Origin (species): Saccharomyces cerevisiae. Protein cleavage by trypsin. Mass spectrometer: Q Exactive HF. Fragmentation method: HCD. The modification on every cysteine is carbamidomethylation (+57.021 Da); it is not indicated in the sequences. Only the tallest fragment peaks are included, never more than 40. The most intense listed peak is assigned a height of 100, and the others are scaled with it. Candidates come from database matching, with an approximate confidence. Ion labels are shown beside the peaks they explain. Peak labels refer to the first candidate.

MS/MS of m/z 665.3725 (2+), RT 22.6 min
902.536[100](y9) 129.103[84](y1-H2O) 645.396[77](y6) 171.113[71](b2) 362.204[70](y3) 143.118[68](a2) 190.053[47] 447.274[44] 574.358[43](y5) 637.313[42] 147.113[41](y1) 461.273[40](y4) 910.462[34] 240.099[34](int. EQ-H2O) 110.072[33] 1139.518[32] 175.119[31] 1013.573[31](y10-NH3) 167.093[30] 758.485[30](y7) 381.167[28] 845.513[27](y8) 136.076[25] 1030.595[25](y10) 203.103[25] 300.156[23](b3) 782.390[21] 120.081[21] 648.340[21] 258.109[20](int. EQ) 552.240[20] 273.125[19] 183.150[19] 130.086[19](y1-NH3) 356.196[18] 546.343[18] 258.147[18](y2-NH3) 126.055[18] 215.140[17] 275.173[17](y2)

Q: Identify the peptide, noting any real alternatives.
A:
  VAEQGSIALVSQK (confident)

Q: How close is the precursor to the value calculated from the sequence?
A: Using the theoretical m/z of 665.3723, one obtains an error of +0.4 ppm.

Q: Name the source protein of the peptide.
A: Sulfite reductase [NADPH] flavoprotein component (MET10, P39692), residues 457 to 469.

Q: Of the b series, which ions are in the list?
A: b2 and b3.

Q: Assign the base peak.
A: It is y9 at m/z 902.536: the last 9 residues (GSIALVSQK), charge 1+.